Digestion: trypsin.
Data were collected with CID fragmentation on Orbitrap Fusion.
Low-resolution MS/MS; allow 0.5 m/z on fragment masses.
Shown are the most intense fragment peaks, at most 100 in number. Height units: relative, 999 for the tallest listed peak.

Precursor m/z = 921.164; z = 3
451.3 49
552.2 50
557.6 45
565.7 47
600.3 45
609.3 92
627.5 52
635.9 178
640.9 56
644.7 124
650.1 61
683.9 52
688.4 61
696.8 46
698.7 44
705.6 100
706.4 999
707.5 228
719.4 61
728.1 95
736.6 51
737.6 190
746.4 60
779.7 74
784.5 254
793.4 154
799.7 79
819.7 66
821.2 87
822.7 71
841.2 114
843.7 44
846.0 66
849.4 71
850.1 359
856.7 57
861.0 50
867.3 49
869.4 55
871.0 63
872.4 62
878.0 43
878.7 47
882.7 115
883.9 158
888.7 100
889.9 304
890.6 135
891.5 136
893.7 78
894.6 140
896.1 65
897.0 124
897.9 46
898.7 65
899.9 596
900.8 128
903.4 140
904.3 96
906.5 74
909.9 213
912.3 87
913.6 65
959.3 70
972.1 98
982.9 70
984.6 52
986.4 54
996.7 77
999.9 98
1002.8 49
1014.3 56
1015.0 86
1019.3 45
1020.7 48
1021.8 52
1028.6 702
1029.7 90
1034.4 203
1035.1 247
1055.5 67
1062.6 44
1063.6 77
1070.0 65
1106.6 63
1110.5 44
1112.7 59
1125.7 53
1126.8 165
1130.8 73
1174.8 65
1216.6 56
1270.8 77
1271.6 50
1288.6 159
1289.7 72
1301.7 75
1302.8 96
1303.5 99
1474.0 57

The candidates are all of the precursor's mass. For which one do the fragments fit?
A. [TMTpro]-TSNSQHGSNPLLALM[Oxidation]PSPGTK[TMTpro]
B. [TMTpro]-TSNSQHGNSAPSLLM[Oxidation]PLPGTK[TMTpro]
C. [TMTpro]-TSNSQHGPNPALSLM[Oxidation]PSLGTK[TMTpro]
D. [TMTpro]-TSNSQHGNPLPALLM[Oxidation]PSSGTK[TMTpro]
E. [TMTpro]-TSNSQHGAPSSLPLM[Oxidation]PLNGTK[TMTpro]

B ([TMTpro]-TSNSQHGNSAPSLLM[Oxidation]PLPGTK[TMTpro]).

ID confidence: 99%
Fragment annotation: y1 451.3, y3 609.3, b10-H2O++ 635.9, b10++ 644.7, y4-H2O 688.4, y4 706.4, y4 isotope 707.5, b12-H2O++ 728.1, y11++ 737.6, b13-H2O++ 784.5, b13++ 793.4, b14-H2O++ 841.2, b14++ 850.1, b16++ 972.1, b17++ 1028.6, y7 1063.6, b10 1288.6, y11 1474.0